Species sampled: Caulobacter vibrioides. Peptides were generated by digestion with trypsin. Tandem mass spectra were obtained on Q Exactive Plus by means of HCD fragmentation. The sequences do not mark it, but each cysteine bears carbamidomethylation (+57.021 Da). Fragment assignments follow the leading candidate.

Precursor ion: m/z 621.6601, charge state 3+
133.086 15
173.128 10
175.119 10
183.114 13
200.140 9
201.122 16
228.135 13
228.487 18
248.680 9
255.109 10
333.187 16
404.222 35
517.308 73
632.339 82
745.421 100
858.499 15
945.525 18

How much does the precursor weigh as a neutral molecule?
With 1.00728 as the proton mass, (m/z − 1.00728) × 3 = 1861.958 Da.

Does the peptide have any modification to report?
None.

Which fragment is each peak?
y1 +R = 175.119 | y3 +SA = 333.187 | y4 +A = 404.222 | y5 +L = 517.308 | y6 +D = 632.339 | y7 +L = 745.421 | y8 +I = 858.499 | y9 +S = 945.525 | b2 +QV = 228.135 | a2 = 200.140 | int SL-CO = 173.128 | int SL-H2O = 183.114 | int SL = 201.122

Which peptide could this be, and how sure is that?
QVSLSSMGQSILDLASAR (prob. 99%)

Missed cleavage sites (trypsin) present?
No.

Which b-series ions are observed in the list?
b2.

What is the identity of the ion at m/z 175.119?
Identity of m/z 175.119: y1 - the last residue (R), charge 1+.